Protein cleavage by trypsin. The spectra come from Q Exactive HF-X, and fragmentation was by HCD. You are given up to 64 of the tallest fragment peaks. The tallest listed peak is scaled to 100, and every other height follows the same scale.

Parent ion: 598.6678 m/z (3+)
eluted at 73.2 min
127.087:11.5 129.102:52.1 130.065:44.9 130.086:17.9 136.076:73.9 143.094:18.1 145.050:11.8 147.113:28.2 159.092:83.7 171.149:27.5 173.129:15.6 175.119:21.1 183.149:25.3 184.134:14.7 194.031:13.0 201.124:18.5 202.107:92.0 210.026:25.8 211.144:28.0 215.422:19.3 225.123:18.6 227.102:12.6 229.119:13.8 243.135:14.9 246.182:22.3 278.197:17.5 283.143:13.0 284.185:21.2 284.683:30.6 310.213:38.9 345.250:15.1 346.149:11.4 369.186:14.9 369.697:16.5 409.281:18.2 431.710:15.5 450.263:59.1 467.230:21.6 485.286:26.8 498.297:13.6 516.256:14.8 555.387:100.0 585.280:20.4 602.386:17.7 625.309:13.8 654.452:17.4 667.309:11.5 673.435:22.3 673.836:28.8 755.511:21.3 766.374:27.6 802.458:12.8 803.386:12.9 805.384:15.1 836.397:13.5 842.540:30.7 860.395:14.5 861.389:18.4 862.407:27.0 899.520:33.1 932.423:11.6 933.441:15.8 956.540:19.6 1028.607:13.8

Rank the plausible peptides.
LDM[+15.9949]KYVWSTVPLVVK
Reliability: 99%

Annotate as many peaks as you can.
129.102 y1-H2O, 130.086 y1-NH3, 136.076 Imm-Y, 147.113 y1, 159.092 Imm-W, 173.129 y3^2, 201.124 a2, 229.119 b2, 246.182 y2, 278.197 y5^2, 310.213 int. VPL, 345.250 y3, 409.281 int. VPLV, 555.387 y5, 654.452 y6, 667.309 b5, 755.511 y7, 766.374 b6, 842.540 y8, 1028.607 y9

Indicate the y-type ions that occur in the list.
y1, y2, y3, y5, y6, y7, y8 and y9.

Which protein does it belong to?
GDP-mannose 6-dehydrogenase (ALGD1, D7G3J5), residues 93 to 107 (other genes whose proteins hold it: 1).